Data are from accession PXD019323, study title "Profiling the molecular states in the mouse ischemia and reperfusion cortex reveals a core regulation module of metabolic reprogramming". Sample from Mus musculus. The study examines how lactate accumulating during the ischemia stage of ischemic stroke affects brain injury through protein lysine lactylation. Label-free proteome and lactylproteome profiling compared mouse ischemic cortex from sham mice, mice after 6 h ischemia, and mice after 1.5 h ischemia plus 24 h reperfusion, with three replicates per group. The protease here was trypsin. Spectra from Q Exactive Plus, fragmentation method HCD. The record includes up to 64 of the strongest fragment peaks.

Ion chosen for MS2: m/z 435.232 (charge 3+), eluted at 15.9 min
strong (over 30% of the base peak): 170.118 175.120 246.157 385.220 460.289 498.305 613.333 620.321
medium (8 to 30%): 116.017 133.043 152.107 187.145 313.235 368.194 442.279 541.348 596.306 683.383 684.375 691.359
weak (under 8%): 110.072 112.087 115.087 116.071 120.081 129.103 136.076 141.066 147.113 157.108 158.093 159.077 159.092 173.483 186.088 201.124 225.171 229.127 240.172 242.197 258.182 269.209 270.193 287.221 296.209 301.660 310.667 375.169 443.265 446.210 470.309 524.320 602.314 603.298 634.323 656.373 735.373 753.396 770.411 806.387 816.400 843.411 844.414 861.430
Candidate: RLDLDAC[+57.0215]K[+86.0368]AR, fairly high, 90%
Molecular formula: C53H94N18O18S; Bond coverage: 8 of 9; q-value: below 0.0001; From protein: Endophilin-B2 (Sh3glb2, Q8R3V5); Measured neutral mass: 1302.674 Da; Stretches of unproven order: R1-L2
Fragment annotation: 112.087 Imm-R-NH3, 133.043 Imm-C(cam), 157.108 y1-H2O, 158.093 y1-NH3, 175.120 y1, 242.197 a2, 246.157 y2, 270.193 b2, 310.667 y4 2+, 368.194 b3-NH3, 375.169 int. C[+57.0215]K[+86.0368], 385.220 b3, 442.279 y3-H2O, 443.265 y3-NH3, 446.210 int. AC[+57.0215]K[+86.0368], 460.289 y3, 470.309 a4, 498.305 b4, 596.306 b5-NH3, 602.314 y4-H2O, 603.298 y4-NH3, 613.333 b5, 620.321 y4, 656.373 a6, 684.375 b6, 691.359 y5, 806.387 y6